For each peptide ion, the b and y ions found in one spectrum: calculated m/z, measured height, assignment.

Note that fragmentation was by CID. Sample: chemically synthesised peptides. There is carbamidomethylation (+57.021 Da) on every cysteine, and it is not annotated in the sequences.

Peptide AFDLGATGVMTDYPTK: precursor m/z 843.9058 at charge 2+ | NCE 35
m/z: 1011.482 | h: 1.00 | annotation: y9
m/z: 1112.529 | h: 0.72 | annotation: y10
m/z: 855.392 | h: 0.62 | annotation: y7
m/z: 1240.588 | h: 0.59 | annotation: y12
m/z: 1342.598 | h: 0.47 | annotation: b13
m/z: 676.330 | h: 0.37 | annotation: b7
m/z: 508.277 | h: 0.35 | annotation: y4
m/z: 724.351 | h: 0.35 | annotation: y6
m/z: 345.213 | h: 0.34 | annotation: y3
m/z: 1179.535 | h: 0.30 | annotation: b12
m/z: 832.420 | h: 0.29 | annotation: b9
m/z: 954.460 | h: 0.29 | annotation: y8
m/z: 575.282 | h: 0.26 | annotation: b6
m/z: 1183.566 | h: 0.23 | annotation: y11
m/z: 963.460 | h: 0.22 | annotation: b10
m/z: 677.340 | h: 0.21 | annotation: y13++
m/z: 334.140 | h: 0.19 | annotation: b3
m/z: 623.304 | h: 0.16 | annotation: y5
m/z: 733.352 | h: 0.14 | annotation: b8
m/z: 734.853 | h: 0.12 | annotation: y14++
m/z: 1064.508 | h: 0.09 | annotation: b11
m/z: 1353.672 | h: 0.09 | annotation: y13
m/z: 504.245 | h: 0.07 | annotation: b5
m/z: 447.224 | h: 0.06 | annotation: b4
m/z: 1540.699 | h: 0.05 | annotation: b15
m/z: 506.244 | h: 0.03 | annotation: y9++
m/z: 1468.699 | h: 0.03 | annotation: y14
m/z: 808.387 | h: 0.01 | annotation: y15++

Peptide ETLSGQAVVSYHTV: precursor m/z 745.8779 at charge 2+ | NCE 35
m/z: 606.288 | h: 1.00 | annotation: y5
m/z: 705.357 | h: 0.65 | annotation: y6
m/z: 687.331 | h: 0.53 | annotation: b7
m/z: 885.468 | h: 0.40 | annotation: b9
m/z: 804.425 | h: 0.26 | annotation: y7
m/z: 875.462 | h: 0.26 | annotation: y8
m/z: 630.833 | h: 0.25 | annotation: y12++
m/z: 786.399 | h: 0.20 | annotation: b8
m/z: 1060.542 | h: 0.19 | annotation: y10
m/z: 1147.574 | h: 0.17 | annotation: y11
m/z: 356.193 | h: 0.11 | annotation: y3
m/z: 519.256 | h: 0.10 | annotation: y4
m/z: 616.294 | h: 0.08 | annotation: b6
m/z: 636.815 | h: 0.08 | annotation: b12++
m/z: 1003.521 | h: 0.07 | annotation: y9
m/z: 972.500 | h: 0.06 | annotation: b10
m/z: 1260.658 | h: 0.06 | annotation: y12
m/z: 344.182 | h: 0.03 | annotation: b3
m/z: 431.214 | h: 0.03 | annotation: b4
m/z: 574.291 | h: 0.03 | annotation: y11++
m/z: 1135.563 | h: 0.03 | annotation: b11
m/z: 1272.622 | h: 0.03 | annotation: b12
m/z: 231.098 | h: 0.02 | annotation: b2
m/z: 488.235 | h: 0.02 | annotation: b5
m/z: 502.264 | h: 0.02 | annotation: y9++
m/z: 681.357 | h: 0.02 | annotation: y13++
m/z: 402.716 | h: 0.01 | annotation: y7++

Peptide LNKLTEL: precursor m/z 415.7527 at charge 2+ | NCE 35
m/z: 603.371 | h: 1.00 | annotation: y5
m/z: 699.404 | h: 0.83 | annotation: b6
m/z: 717.414 | h: 0.52 | annotation: y6
m/z: 228.134 | h: 0.33 | annotation: b2
m/z: 350.205 | h: 0.32 | annotation: b6++
m/z: 570.361 | h: 0.31 | annotation: b5
m/z: 132.102 | h: 0.25 | annotation: y1
m/z: 362.192 | h: 0.17 | annotation: y3
m/z: 469.313 | h: 0.15 | annotation: b4
m/z: 475.276 | h: 0.14 | annotation: y4
m/z: 261.145 | h: 0.12 | annotation: y2
m/z: 356.229 | h: 0.11 | annotation: b3
m/z: 359.211 | h: 0.04 | annotation: y6++
m/z: 285.684 | h: 0.01 | annotation: b5++

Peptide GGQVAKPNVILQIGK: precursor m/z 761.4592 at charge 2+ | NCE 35
m/z: 752.405 | h: 1.00 | annotation: b8
m/z: 981.609 | h: 0.56 | annotation: y9
m/z: 732.948 | h: 0.15 | annotation: y14++
m/z: 964.557 | h: 0.12 | annotation: b10
m/z: 1109.704 | h: 0.12 | annotation: y10
m/z: 1180.741 | h: 0.10 | annotation: y11
m/z: 413.214 | h: 0.09 | annotation: b5
m/z: 1077.641 | h: 0.08 | annotation: b11
m/z: 1318.784 | h: 0.08 | annotation: b13
m/z: 558.361 | h: 0.07 | annotation: y5
m/z: 640.408 | h: 0.07 | annotation: y12++
m/z: 671.445 | h: 0.07 | annotation: y6
m/z: 688.406 | h: 0.07 | annotation: b14++
m/z: 1205.700 | h: 0.07 | annotation: b12
m/z: 704.438 | h: 0.06 | annotation: y13++
m/z: 851.473 | h: 0.06 | annotation: b9
m/z: 243.109 | h: 0.04 | annotation: b3
m/z: 317.218 | h: 0.04 | annotation: y3
m/z: 342.177 | h: 0.04 | annotation: b4
m/z: 541.309 | h: 0.04 | annotation: b6
m/z: 555.356 | h: 0.04 | annotation: y10++
m/z: 590.874 | h: 0.04 | annotation: y11++
m/z: 603.354 | h: 0.04 | annotation: b12++
m/z: 638.362 | h: 0.04 | annotation: b7
m/z: 1279.810 | h: 0.04 | annotation: y12
m/z: 1375.806 | h: 0.04 | annotation: b14
m/z: 445.277 | h: 0.03 | annotation: y4
m/z: 482.782 | h: 0.03 | annotation: b10++
m/z: 659.896 | h: 0.03 | annotation: b13++
m/z: 539.324 | h: 0.02 | annotation: b11++
m/z: 884.556 | h: 0.02 | annotation: y8
m/z: 385.760 | h: 0.01 | annotation: y7++
m/z: 426.240 | h: 0.01 | annotation: b9++
m/z: 770.513 | h: 0.01 | annotation: y7

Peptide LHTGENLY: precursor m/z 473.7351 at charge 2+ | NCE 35
m/z: 765.389 | h: 1.00 | annotation: b7
m/z: 182.081 | h: 0.48 | annotation: y1
m/z: 383.198 | h: 0.28 | annotation: b7++
m/z: 652.305 | h: 0.10 | annotation: b6
m/z: 295.165 | h: 0.05 | annotation: y2
m/z: 538.251 | h: 0.05 | annotation: y4
m/z: 251.150 | h: 0.03 | annotation: b2
m/z: 409.208 | h: 0.03 | annotation: y3
m/z: 696.320 | h: 0.03 | annotation: y6
m/z: 352.198 | h: 0.02 | annotation: b3
m/z: 326.656 | h: 0.01 | annotation: b6++

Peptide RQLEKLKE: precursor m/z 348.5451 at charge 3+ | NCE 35
m/z: 448.787 | h: 1.00 | annotation: b7++
m/z: 398.251 | h: 0.58 | annotation: b3
m/z: 527.294 | h: 0.46 | annotation: b4
m/z: 285.167 | h: 0.44 | annotation: b2
m/z: 148.060 | h: 0.39 | annotation: y1
m/z: 517.334 | h: 0.37 | annotation: y4
m/z: 389.239 | h: 0.35 | annotation: y3
m/z: 259.171 | h: 0.19 | annotation: y4++
m/z: 384.740 | h: 0.18 | annotation: b6++
m/z: 655.389 | h: 0.14 | annotation: b5
m/z: 768.473 | h: 0.14 | annotation: b6
m/z: 276.155 | h: 0.11 | annotation: y2
m/z: 646.377 | h: 0.07 | annotation: y5
m/z: 195.123 | h: 0.04 | annotation: y3++
m/z: 323.692 | h: 0.04 | annotation: y5++
m/z: 380.234 | h: 0.04 | annotation: y6++
m/z: 328.198 | h: 0.02 | annotation: b5++

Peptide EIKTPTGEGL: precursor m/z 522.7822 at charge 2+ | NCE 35
m/z: 457.235 | h: 1.00 | annotation: b9++
m/z: 189.123 | h: 0.42 | annotation: y2
m/z: 573.288 | h: 0.33 | annotation: y6
m/z: 674.336 | h: 0.29 | annotation: y7
m/z: 856.441 | h: 0.29 | annotation: b8
m/z: 458.261 | h: 0.23 | annotation: y9++
m/z: 428.724 | h: 0.21 | annotation: b8++
m/z: 802.430 | h: 0.21 | annotation: y8
m/z: 375.187 | h: 0.19 | annotation: y4
m/z: 913.463 | h: 0.19 | annotation: b9
m/z: 727.398 | h: 0.17 | annotation: b7
m/z: 401.719 | h: 0.15 | annotation: y8++
m/z: 670.377 | h: 0.10 | annotation: b6
m/z: 243.134 | h: 0.08 | annotation: b2
m/z: 318.166 | h: 0.08 | annotation: y3
m/z: 364.203 | h: 0.06 | annotation: b7++
m/z: 476.235 | h: 0.06 | annotation: y5
m/z: 371.229 | h: 0.04 | annotation: b3
m/z: 472.277 | h: 0.04 | annotation: b4
m/z: 915.515 | h: 0.04 | annotation: y9

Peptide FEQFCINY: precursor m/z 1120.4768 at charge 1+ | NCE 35
m/z: 825.360 | h: 1.00 | annotation: b6
m/z: 939.403 | h: 0.64 | annotation: b7
m/z: 712.276 | h: 0.37 | annotation: b5
m/z: 569.239 | h: 0.25 | annotation: y4
m/z: 844.366 | h: 0.16 | annotation: y6
m/z: 716.307 | h: 0.15 | annotation: y5
m/z: 552.245 | h: 0.14 | annotation: b4
m/z: 405.177 | h: 0.11 | annotation: b3
m/z: 409.208 | h: 0.02 | annotation: y3
m/z: 973.408 | h: 0.01 | annotation: y7

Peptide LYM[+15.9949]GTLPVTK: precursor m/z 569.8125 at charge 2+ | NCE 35
m/z: 715.435 | h: 1.00 | annotation: y7
m/z: 862.470 | h: 0.90 | annotation: y8
m/z: 444.282 | h: 0.55 | annotation: y4
m/z: 431.739 | h: 0.45 | annotation: y8++
m/z: 513.270 | h: 0.41 | annotation: y9++
m/z: 424.190 | h: 0.32 | annotation: b3
m/z: 557.366 | h: 0.26 | annotation: y5
m/z: 277.155 | h: 0.22 | annotation: b2
m/z: 658.413 | h: 0.16 | annotation: y6
m/z: 695.343 | h: 0.16 | annotation: b6
m/z: 992.512 | h: 0.10 | annotation: b9
m/z: 248.160 | h: 0.07 | annotation: y2
m/z: 891.464 | h: 0.07 | annotation: b8
m/z: 481.212 | h: 0.06 | annotation: b4
m/z: 582.259 | h: 0.05 | annotation: b5
m/z: 792.396 | h: 0.02 | annotation: b7
m/z: 1025.534 | h: 0.02 | annotation: y9
m/z: 279.186 | h: 0.01 | annotation: y5++
m/z: 347.229 | h: 0.01 | annotation: y3

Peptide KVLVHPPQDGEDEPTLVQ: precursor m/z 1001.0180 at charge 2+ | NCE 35
m/z: 927.983 | h: 1.00 | annotation: b17++
m/z: 878.449 | h: 0.39 | annotation: b16++
m/z: 1424.654 | h: 0.18 | annotation: y13
m/z: 1014.573 | h: 0.16 | annotation: b9
m/z: 577.382 | h: 0.14 | annotation: b5
m/z: 899.546 | h: 0.13 | annotation: b8
m/z: 1315.664 | h: 0.12 | annotation: b12
m/z: 1444.707 | h: 0.12 | annotation: b13
m/z: 987.463 | h: 0.07 | annotation: y9
m/z: 936.971 | h: 0.06 | annotation: y17++
m/z: 557.329 | h: 0.05 | annotation: y5
m/z: 1102.490 | h: 0.05 | annotation: y10
m/z: 821.907 | h: 0.04 | annotation: b15++
m/z: 930.441 | h: 0.03 | annotation: y8
m/z: 1071.595 | h: 0.03 | annotation: b10
m/z: 686.372 | h: 0.02 | annotation: y6
m/z: 771.488 | h: 0.02 | annotation: b7
m/z: 887.436 | h: 0.02 | annotation: y16++
m/z: 1200.637 | h: 0.02 | annotation: b11
m/z: 1561.713 | h: 0.02 | annotation: y14
m/z: 440.323 | h: 0.01 | annotation: b4
m/z: 658.336 | h: 0.01 | annotation: b12++
m/z: 674.435 | h: 0.01 | annotation: b6
m/z: 830.894 | h: 0.01 | annotation: y15++
m/z: 1327.601 | h: 0.01 | annotation: y12
m/z: 1755.891 | h: 0.01 | annotation: b16
m/z: 1854.960 | h: 0.01 | annotation: b17

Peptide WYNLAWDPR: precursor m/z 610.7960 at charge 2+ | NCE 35
m/z: 272.172 | h: 1.00 | annotation: y2
m/z: 949.420 | h: 0.76 | annotation: b7
m/z: 644.315 | h: 0.72 | annotation: y5
m/z: 871.442 | h: 0.69 | annotation: y7
m/z: 573.278 | h: 0.68 | annotation: y4
m/z: 648.314 | h: 0.43 | annotation: b5
m/z: 577.277 | h: 0.35 | annotation: b4
m/z: 387.199 | h: 0.33 | annotation: y3
m/z: 834.393 | h: 0.31 | annotation: b6
m/z: 757.399 | h: 0.24 | annotation: y6
m/z: 464.193 | h: 0.23 | annotation: b3
m/z: 350.150 | h: 0.22 | annotation: b2
m/z: 175.119 | h: 0.04 | annotation: y1
m/z: 1034.505 | h: 0.04 | annotation: y8
m/z: 436.225 | h: 0.03 | annotation: y7++
m/z: 1046.473 | h: 0.03 | annotation: b8
m/z: 379.203 | h: 0.01 | annotation: y6++

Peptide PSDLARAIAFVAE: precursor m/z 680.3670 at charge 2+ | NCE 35
m/z: 571.322 | h: 1.00 | annotation: b11++
m/z: 606.840 | h: 0.61 | annotation: b12++
m/z: 521.788 | h: 0.59 | annotation: b10++
m/z: 1042.568 | h: 0.57 | annotation: b10
m/z: 824.462 | h: 0.46 | annotation: b8
m/z: 895.500 | h: 0.39 | annotation: b9
m/z: 1141.636 | h: 0.34 | annotation: b11
m/z: 318.166 | h: 0.21 | annotation: y3
m/z: 465.234 | h: 0.19 | annotation: y4
m/z: 536.271 | h: 0.19 | annotation: y5
m/z: 219.098 | h: 0.16 | annotation: y2
m/z: 448.253 | h: 0.10 | annotation: b9++
m/z: 640.341 | h: 0.10 | annotation: b6
m/z: 711.378 | h: 0.10 | annotation: b7
m/z: 649.356 | h: 0.07 | annotation: y6
m/z: 413.203 | h: 0.05 | annotation: b4
m/z: 300.119 | h: 0.04 | annotation: b3
m/z: 484.240 | h: 0.04 | annotation: b5
m/z: 876.494 | h: 0.03 | annotation: y8
m/z: 1212.674 | h: 0.03 | annotation: b12
m/z: 947.531 | h: 0.02 | annotation: y9
m/z: 1060.615 | h: 0.02 | annotation: y10
m/z: 1175.642 | h: 0.02 | annotation: y11